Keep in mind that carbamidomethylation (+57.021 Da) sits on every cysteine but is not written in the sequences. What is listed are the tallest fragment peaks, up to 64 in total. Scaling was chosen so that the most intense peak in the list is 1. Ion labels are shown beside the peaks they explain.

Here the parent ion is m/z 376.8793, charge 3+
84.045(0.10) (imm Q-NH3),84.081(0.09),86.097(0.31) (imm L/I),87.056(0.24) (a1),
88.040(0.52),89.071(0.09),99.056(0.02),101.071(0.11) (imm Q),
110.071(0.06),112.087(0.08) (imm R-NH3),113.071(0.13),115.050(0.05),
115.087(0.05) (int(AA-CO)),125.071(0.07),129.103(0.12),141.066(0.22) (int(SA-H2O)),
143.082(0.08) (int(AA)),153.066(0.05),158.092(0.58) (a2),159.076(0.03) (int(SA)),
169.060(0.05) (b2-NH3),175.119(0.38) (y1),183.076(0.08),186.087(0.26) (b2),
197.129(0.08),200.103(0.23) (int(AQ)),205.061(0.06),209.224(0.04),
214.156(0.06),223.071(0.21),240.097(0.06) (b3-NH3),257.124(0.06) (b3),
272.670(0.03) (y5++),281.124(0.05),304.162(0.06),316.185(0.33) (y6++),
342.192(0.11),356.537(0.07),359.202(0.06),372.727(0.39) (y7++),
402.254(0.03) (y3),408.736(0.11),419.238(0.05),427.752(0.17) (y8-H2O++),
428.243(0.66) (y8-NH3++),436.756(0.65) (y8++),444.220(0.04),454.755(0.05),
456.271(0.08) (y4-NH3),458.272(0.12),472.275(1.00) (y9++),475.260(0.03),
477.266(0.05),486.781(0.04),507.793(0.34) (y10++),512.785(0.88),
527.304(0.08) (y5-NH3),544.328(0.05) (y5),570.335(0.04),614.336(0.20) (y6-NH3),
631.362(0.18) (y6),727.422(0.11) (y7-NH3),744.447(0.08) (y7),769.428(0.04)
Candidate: NAAQLSAAARR
Probability correct: 99%
Modified residues: none
Formula: C45H81N19O15
Theoretical neutral mass: 1127.6160 Da
Mass error: +0.1 ppm
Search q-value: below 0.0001
Precursor neutral mass: 1127.616 Da
Order not shown by the fragments: A9-R10

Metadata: The analysed material came from Burkholderia sp. H5.7(2011). Enzyme: trypsin. Note that the instrument was Q Exactive.